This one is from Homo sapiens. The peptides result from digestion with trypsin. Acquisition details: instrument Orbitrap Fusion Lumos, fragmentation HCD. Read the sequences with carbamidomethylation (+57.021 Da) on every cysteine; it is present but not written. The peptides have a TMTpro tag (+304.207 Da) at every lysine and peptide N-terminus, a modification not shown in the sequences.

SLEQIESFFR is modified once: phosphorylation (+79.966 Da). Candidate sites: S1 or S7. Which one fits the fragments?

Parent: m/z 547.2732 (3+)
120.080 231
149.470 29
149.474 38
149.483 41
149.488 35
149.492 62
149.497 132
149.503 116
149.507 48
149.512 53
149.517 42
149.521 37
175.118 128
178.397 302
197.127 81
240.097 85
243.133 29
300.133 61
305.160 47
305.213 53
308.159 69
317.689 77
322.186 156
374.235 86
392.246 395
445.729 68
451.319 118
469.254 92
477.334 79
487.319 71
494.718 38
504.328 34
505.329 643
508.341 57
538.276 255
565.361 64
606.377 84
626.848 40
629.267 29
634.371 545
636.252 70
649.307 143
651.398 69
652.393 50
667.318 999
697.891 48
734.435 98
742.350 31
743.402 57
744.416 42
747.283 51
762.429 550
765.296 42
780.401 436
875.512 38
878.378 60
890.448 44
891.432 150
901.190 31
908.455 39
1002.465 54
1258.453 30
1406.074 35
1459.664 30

The ions b2 at 505.329, b3 at 634.371 and b4 at 762.429 fit S7 and not S1. The site turns out to be S7: SLEQIES(+79.97)FFR.

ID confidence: 99%
Assigned peaks: 175.12 is y1 | 322.19 is y2 | 469.25 is y3 | 636.25 is y4 | 765.30 is y5 | 878.38 is y6 | 392.25 is b1 | 505.33 is b2 | 634.37 is b3 | 762.43 is b4 | 875.51 is b5 | 305.16 is y2-17 | 538.28 is y4-98 | 667.32 is y5-98 | 747.28 is y5-18 | 780.40 is y6-98 | 908.46 is y7-98 | 494.72 is y7-18(2+) | 487.32 is b2-18 | 744.42 is b4-18 | 477.33 is a2 | 606.38 is a3 | 734.44 is a4 | 243.13 is internal LE | 120.08 is Imm-F | 305.21 is tag ion